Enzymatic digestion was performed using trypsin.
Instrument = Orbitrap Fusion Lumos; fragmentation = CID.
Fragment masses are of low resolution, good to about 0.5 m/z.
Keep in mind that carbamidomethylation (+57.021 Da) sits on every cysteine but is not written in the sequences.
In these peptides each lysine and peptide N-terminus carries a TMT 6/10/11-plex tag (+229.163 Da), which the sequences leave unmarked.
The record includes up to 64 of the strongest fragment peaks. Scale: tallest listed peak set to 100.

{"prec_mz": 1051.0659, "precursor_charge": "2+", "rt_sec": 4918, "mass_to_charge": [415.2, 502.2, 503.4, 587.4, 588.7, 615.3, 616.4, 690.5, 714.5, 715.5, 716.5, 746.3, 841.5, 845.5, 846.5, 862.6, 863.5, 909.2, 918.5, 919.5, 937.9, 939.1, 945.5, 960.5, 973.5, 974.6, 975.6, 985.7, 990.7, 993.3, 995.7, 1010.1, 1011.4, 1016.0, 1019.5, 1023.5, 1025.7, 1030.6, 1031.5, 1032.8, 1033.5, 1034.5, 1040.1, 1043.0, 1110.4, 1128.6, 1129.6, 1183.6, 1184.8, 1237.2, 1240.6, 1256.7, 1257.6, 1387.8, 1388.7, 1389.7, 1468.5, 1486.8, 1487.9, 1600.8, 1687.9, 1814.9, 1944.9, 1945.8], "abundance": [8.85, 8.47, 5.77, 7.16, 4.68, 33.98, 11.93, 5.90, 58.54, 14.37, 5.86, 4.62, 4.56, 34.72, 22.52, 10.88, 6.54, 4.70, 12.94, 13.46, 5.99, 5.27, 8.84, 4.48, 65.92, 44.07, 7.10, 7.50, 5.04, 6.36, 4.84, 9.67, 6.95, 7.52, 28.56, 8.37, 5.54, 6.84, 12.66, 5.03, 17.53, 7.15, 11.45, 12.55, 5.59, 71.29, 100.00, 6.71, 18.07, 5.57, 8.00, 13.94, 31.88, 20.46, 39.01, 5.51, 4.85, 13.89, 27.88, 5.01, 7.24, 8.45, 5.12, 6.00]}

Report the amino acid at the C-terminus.
It is arginine (R).

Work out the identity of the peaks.
1128.6 y10, 973.5 b7, 714.5 b5, 974.6 b7 13C, 845.5 b6, 615.3 b4, 846.5 b6 13C, 1387.8 y12, 715.5 b5 13C, 1256.7 y11, 1486.8 y13, 918.5 y8, 1031.5 y9, 1043.0 precursor-17^2+, 616.4 y5, 415.2 b2, 945.5 a7, 502.2 b3, 587.4 a4, 1183.6 b9

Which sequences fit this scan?
ANSLVMQPISQSQAEIR (99%)

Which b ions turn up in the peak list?
b2, b3, b4, b5, b6, b7 and b9.

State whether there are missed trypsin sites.
Missed cleavages: none.

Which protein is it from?
Putative pre-mRNA-splicing factor ATP-dependent RNA helicase DHX32 (DHX32, Q7L7V1), residues 372 to 388.

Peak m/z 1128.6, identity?
The peak at m/z 1128.6 is the ion y10, which here means the last 10 residues (PISQSQAEIR), charge 1+.